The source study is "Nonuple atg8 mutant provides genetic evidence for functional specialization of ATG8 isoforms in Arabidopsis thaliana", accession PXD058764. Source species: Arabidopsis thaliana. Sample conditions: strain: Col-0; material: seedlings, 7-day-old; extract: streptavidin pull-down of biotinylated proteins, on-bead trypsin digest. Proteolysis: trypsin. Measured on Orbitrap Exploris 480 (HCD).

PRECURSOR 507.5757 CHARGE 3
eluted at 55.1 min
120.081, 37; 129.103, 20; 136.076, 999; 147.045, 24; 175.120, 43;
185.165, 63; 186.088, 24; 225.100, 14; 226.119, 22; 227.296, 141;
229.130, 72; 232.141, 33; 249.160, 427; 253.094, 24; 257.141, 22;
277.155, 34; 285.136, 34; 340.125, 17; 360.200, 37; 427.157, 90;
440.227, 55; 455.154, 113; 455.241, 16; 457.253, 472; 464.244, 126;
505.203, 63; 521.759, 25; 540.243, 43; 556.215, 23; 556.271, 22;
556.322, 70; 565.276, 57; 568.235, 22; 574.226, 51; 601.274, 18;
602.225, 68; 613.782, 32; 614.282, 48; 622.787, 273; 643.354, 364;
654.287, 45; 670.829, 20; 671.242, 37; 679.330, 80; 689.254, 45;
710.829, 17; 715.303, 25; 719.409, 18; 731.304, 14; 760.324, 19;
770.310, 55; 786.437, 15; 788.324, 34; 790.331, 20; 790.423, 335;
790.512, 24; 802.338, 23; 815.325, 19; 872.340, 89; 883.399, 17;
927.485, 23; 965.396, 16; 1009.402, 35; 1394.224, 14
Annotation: {"y1 +R": 175.120, "y2 +G": 232.141, "y3 +Q": 360.200, "y4 +P": 457.253, "y4²⁺": 229.130, "y5 +V": 556.322, "y6 +S": 643.354, "y7 +F": 790.423, "y8 +H": 927.485, "y8²⁺": 464.244, "y9²⁺ +D": 521.759, "y10²⁺ +S": 565.276, "y11²⁺ +D": 622.787, "y12²⁺ +I": 679.330, "b2 +YI": 277.155, "b6": 731.304, "b8 +FS": 965.396, "y4-NH3": 440.227, "y8-H2O²⁺": 455.241, "y10-H2O²⁺": 556.271, "y11-H2O²⁺": 613.782, "a2": 249.160, "int. QG": 186.088, "int. DH-CO": 225.100, "int. PQ": 226.119, "int. DH": 253.094, "int. HF-CO": 257.141, "int. HF": 285.136, "int. SDH": 340.125, "int. DSDH": 455.154, "imm(F)": 120.081, "imm(Y)": 136.076, "y11-H2O²⁺ iso1": 614.282}
Candidates:
1. YIDSDHFSVPQGR, probability 99%
Mods: none | Calculated mass: 1519.7056 Da | Precursor mass error: -0.2 ppm | Share of listed intensity explained: 77% | Bond coverage: 12 of 12 | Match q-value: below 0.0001 | Stretches of unproven order: none